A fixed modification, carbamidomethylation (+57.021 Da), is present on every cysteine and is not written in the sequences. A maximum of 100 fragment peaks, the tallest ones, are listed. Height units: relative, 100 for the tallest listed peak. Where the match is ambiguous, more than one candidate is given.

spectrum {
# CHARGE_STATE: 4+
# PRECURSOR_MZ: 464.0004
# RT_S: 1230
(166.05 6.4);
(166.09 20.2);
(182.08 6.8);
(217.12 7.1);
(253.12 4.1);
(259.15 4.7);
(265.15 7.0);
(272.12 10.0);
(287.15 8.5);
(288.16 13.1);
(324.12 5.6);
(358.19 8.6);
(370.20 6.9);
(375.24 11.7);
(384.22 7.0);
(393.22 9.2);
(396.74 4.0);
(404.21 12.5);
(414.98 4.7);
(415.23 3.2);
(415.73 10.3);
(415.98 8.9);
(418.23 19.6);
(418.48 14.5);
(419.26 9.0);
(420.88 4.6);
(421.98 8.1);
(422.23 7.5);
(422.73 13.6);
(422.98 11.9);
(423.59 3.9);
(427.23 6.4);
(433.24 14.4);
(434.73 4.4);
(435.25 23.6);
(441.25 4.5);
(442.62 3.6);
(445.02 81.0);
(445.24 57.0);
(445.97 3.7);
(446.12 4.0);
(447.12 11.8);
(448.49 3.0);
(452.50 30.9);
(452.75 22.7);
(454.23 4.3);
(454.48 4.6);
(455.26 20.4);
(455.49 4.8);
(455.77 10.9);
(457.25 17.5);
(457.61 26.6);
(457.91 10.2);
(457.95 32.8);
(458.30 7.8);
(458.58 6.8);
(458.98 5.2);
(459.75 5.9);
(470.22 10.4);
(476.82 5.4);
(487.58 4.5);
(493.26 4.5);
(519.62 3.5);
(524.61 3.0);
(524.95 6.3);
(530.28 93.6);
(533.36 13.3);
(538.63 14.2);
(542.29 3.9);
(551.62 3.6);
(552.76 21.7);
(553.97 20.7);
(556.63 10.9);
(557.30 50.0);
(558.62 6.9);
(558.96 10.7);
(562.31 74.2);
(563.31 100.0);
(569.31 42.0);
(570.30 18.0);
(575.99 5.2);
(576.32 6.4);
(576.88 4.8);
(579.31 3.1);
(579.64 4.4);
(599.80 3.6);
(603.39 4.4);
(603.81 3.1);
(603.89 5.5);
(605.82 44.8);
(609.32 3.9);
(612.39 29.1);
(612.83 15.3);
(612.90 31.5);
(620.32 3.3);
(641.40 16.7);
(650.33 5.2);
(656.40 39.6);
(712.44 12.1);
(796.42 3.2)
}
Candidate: GRRLATCSSDRTVKVF (confidence 0.90)
Calculated monoisotopic mass: 1851.9737 Da | Error: -0.7 ppm | Share of listed intensity explained: 19% | Cleavages seen: 6 of 15 | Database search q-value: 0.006 | Source protein: Uncharacterized protein (CHLRE_17g715750v5, A8JD99) | Position in protein: 23-38 | Protein's organism: Chlamydomonas reinhardtii | Neutral mass: 1851.972 Da | Order not fixed by the main ion series: G1-A5, T6-D10, T12-V13
Ions assigned:
166.09 y1+
265.15 y2+
375.24 y6++
420.88 b11+++
459.75 precursor-NH3++++
487.58 b13+++
530.28 b14+++
552.76 b10++
563.31 b15+++
650.33 y11++

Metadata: The sample material stems from Chlamydomonas reinhardtii. Co-fractionation and crosslinking mass spectrometry to discover conserved protein complexes in Chlamydomonas reinhardtii. A native cell extract was separated by size exclusion chromatography. Each fraction was crosslinked with DSSO and digested with trypsin or chymotrypsin, and each digest was run twice. Sample details: run type: fraction series; strain: UTEX 90; material: whole-cell native extract; treatment: DSSO crosslinking (0.5 mM, 1 hour); extract: size exclusion chromatography fraction of native extract; fraction: SEC fraction 14. Digestion enzyme: chymotrypsin. Instrument and fragmentation method: Orbitrap Fusion Lumos, CID.